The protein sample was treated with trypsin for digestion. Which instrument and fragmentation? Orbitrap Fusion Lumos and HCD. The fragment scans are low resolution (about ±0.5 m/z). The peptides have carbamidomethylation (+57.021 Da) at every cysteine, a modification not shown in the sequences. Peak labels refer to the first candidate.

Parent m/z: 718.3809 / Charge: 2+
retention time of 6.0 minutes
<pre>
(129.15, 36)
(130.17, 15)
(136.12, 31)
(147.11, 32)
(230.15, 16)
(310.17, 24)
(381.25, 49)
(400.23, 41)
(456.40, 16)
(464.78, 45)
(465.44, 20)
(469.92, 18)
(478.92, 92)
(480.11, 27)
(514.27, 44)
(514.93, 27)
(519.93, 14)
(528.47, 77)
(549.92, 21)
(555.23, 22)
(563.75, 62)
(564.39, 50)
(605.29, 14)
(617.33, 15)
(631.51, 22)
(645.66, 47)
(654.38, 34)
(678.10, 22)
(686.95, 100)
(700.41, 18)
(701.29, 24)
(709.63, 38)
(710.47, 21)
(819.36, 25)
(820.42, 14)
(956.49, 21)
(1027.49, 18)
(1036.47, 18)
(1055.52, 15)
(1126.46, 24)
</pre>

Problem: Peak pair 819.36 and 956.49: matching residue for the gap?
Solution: The gap equals 137.13 and corresponds to histidine (H), which has a residue mass of 137.06.

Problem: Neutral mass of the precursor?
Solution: 1434.747 Da, found by subtracting 1.00728 from the m/z and multiplying the difference by 2.

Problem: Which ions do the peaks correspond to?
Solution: y1 (147.11); y2 (310.17); y3 (381.25); y5 (617.33); y9 (1036.47); y11 2+ (654.38); b3 (400.23); b7 (819.36); b8 (956.49); b8 2+ (478.92); b9 (1055.52); b9 2+ (528.47); b10 (1126.46); b10 2+ (563.75); y1-H2O (129.15); parent-H2O 2+ (709.63); Imm-Y (136.12); b7 isotope (820.42)

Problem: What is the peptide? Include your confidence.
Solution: KRDPQGHHVAYK (confidence 99%)

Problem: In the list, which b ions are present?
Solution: b3, b7, b8, b9 and b10.

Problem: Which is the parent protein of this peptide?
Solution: Dimethyl sulfoxide reductase DmsA (dmsA, P18775), residues 621 to 632.

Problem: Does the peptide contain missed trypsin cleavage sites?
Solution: 2 skipped, after K1 and R2.

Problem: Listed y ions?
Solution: y1, y2, y3, y5, y9 and y11.